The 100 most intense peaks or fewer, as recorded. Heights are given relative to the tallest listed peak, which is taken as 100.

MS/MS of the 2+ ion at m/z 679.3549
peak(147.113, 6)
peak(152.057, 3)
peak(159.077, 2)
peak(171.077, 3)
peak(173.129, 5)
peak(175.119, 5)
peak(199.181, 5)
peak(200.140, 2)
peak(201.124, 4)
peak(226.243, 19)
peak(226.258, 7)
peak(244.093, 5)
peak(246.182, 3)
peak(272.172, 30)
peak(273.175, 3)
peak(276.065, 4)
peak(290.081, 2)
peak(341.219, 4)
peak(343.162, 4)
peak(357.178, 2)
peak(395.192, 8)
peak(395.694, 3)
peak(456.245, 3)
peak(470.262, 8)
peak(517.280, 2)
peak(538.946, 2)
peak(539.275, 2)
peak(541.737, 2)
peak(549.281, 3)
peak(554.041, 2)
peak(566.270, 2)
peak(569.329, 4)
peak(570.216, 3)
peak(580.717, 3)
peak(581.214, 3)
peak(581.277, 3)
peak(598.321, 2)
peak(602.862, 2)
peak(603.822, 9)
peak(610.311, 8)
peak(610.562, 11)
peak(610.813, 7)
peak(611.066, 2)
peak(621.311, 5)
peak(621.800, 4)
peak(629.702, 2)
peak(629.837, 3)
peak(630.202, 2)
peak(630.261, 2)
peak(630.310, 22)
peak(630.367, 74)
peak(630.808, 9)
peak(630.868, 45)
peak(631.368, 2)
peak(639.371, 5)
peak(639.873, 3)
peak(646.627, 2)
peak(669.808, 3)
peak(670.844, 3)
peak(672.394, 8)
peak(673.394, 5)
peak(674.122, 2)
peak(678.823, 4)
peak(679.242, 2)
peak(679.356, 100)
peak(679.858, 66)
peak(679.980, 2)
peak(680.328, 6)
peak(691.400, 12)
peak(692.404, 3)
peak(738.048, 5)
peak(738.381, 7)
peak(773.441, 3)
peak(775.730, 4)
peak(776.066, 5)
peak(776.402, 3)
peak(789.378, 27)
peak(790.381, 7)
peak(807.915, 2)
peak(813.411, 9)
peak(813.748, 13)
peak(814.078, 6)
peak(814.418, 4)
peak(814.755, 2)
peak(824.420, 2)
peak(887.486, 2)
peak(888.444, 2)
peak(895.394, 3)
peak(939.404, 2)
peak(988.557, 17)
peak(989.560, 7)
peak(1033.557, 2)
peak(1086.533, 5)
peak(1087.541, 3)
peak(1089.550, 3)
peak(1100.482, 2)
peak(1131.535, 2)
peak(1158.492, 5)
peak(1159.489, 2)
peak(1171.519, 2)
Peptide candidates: {"LLNEVPPRS(ph)PR": "confident, 99%"}
Mods: phosphorylation on S9
Elemental formula: C56H97N18O19P
Monoisotopic mass: 1356.6915 Da
Neutral mass: 1356.695 Da
Stretches of unproven order: P6-S9
Identified fragments: 175.12 [y1], 199.18 [a2], 244.09 [int NE], 272.17 [y2], 273.18 [y2 isotope], 341.22 [b3], 343.16 [int NEV], 357.18 [int LNE], 395.19 [y6^2], 395.69 [y6^2 isotope], 456.25 [int LNEV], 470.26 [b4], 517.28 [y9-98^2], 566.27 [y9^2], 569.33 [b5], 630.37 [p-98^2], 630.87 [p-98^2 isotope], 631.37 [p-98^2 2nd isotope], 670.84 [p-17^2], 679.36 [p^2], 679.86 [p^2 isotope], 691.40 [y6-98], 692.40 [y6-98 isotope], 789.38 [y6], 790.38 [y6 isotope], 888.44 [y7], 988.56 [b9-98], 989.56 [b9-98 isotope], 1033.56 [y9-98], 1086.53 [b9], 1087.54 [b9 isotope], 1131.54 [y9]

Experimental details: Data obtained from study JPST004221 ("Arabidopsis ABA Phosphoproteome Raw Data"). Species: Arabidopsis thaliana. The study tracks how the Arabidopsis phosphoproteome responds to abscisic acid over time in shoots and roots. Two-week-old wild-type Col-0 seedlings were treated with 50 µM ABA for 0, 15, 30 and 90 min, with three independent biological replicates per condition. Sample details: strain: Col-0; genotype: wild type; material: shoot; treatment: abscisic acid (ABA); dose: 50 µM; time: 90 min; extract: phosphopeptide enrichment (HAMMOC). Proteolytic enzyme: trypsin. The mass spectrometer used was Q Exactive, with HCD as the fragmentation method.